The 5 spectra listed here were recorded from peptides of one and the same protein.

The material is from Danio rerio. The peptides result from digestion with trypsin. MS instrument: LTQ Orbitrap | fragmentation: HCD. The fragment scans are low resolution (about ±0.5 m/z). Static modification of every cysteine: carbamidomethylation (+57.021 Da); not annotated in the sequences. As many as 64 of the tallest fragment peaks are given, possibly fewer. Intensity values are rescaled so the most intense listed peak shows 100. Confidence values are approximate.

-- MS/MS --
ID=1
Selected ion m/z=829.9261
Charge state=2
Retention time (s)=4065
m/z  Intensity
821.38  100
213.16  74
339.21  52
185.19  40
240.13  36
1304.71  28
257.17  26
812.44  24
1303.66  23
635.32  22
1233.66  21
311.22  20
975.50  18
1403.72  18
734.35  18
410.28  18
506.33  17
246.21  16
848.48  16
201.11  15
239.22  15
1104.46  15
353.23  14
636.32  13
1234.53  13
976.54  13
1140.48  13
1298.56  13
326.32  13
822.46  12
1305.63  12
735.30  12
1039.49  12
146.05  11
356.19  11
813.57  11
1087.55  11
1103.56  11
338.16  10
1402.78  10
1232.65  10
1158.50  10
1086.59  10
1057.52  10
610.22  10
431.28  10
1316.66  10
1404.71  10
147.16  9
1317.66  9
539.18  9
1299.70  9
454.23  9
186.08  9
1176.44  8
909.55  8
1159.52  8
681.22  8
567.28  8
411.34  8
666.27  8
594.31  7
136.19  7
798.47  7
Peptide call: QQVAEQQLVEMEVK (firm)
What each peak is:
- 147.16: y1+
- 239.22: b2-H2O+
- 240.13: b2-NH3+
- 246.21: y2+
- 257.17: b2+
- 338.16: b3-H2O+
- 339.21: b3-NH3+
- 356.19: b3+
- 410.28: b4-NH3+
- 506.33: y4+
- 539.18: b5-NH3+
- 635.32: y5+
- 666.27: b6-H2O+
- 734.35: y6+
- 812.44: b7+
- 813.57: b7+ M+1
- 975.50: y8+
- 976.54: y8+ M+1
- 1086.59: y9-NH3+
- 1103.56: y9+
- 1232.65: y10+
- 1303.66: y11+
- 1402.78: y12+

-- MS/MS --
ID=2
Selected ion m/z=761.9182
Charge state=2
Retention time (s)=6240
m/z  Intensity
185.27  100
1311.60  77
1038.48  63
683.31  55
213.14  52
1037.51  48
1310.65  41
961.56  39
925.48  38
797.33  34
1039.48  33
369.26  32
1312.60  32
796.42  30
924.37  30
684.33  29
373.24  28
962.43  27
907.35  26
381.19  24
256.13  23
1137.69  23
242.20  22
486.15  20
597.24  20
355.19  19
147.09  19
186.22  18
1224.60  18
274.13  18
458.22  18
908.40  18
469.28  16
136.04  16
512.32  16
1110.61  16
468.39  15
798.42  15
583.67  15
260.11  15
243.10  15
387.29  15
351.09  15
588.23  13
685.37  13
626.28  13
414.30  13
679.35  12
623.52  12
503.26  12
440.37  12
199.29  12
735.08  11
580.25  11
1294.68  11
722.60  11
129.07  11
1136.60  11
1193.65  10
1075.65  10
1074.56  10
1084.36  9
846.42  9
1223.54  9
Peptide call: VISSVLQLGNMSFK (firm)
What each peak is:
- 129.07: y1-H2O+
- 147.09: y1+
- 185.27: a2+
- 213.14: b2+
- 369.26: b4-H2O+
- 381.19: y3+
- 387.29: b4+
- 458.22: a5+
- 486.15: b5+
- 512.32: y4+
- 626.28: y5+
- 683.31: y6+
- 684.33: y6+ M+1
- 796.42: y7+
- 924.37: y8+
- 1037.51: y9+
- 1136.60: y10+
- 1223.54: y11+
- 1310.65: y12+

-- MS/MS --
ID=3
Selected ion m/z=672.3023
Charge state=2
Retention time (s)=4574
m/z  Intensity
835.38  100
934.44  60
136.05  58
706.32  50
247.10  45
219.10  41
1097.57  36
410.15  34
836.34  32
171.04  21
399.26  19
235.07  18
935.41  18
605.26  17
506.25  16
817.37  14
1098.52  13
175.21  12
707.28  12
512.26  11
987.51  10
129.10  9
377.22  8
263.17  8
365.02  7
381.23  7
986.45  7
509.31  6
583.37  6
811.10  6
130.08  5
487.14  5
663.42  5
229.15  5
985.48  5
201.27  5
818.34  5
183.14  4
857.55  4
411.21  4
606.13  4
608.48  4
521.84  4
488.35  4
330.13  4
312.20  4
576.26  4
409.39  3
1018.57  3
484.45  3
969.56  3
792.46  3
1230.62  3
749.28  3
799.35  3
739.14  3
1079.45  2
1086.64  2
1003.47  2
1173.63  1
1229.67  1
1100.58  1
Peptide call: DMYVETVEAMR (firm)
What each peak is:
- 136.05: immonium Y
- 175.21: y1+
- 219.10: a2+
- 229.15: b2-H2O+
- 247.10: b2+
- 377.22: y3+
- 410.15: b3+
- 411.21: b3+ M+1
- 506.25: y4+
- 509.31: b4+
- 605.26: y5+
- 606.13: y5+ M+1
- 663.42: prec-H2O++
- 706.32: y6+
- 707.28: y6+ M+1
- 817.37: y7-H2O+
- 835.38: y7+
- 836.34: y7+ M+1
- 934.44: y8+
- 935.41: y8+ M+1
- 1079.45: y9-H2O+
- 1097.57: y9+
- 1098.52: y9+ M+1

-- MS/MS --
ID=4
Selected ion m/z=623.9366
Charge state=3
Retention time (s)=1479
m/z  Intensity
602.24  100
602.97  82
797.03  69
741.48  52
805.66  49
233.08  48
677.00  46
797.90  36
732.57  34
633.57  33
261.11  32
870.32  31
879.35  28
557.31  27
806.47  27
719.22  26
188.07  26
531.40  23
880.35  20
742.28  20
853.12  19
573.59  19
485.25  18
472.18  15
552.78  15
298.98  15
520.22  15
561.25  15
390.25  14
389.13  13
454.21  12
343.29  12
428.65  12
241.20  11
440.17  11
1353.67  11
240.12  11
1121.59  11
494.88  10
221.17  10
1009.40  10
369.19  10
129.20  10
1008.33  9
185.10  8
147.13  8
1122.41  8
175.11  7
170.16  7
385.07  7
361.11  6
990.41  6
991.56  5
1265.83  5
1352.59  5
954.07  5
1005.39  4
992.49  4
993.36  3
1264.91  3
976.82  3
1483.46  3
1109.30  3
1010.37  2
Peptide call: MEQESGSLECAEESRK (firm)
What each peak is:
- 129.20: y1-H2O+
- 147.13: y1+
- 233.08: a2+
- 261.11: b2+
- 361.11: a3+
- 389.13: b3+
- 390.25: y3+
- 440.17: y7++
- 494.88: y13+++
- 561.25: y9++
- 602.97: b11-H2O++
- 633.57: y11++
- 677.00: y12++
- 719.22: y6+
- 741.48: y13++
- 805.66: y14++
- 870.32: y15++
- 879.35: y7+
- 880.35: y7+ M+1
- 990.41: y8-H2O+
- 1008.33: y8+
- 1121.59: y9+
- 1122.41: y9+ M+1
- 1352.59: y12+

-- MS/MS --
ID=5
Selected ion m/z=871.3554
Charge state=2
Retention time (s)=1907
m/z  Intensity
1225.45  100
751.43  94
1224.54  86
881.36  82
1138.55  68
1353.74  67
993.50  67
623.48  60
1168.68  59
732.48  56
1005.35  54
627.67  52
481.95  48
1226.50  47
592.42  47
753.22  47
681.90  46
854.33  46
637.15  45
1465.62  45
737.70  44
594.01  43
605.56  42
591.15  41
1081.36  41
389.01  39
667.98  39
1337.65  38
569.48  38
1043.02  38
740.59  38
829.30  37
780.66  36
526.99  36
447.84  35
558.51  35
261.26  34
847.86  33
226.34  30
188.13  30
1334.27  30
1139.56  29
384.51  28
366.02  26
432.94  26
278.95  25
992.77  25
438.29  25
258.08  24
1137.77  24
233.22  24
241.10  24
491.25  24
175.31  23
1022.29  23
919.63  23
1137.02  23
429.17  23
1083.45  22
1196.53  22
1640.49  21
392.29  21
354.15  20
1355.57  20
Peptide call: MEQESGSLECAEESR (firm)
What each peak is:
- 175.31: y1+
- 233.22: a2+
- 261.26: b2+
- 389.01: b3+
- 569.48: y10++
- 591.15: y5+
- 751.43: y6+
- 993.50: y8+
- 1137.77: y10+
- 1224.54: y11+
- 1353.74: y12+

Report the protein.
Myosin-9 isoform X1 (myh9b, A0AC58J082).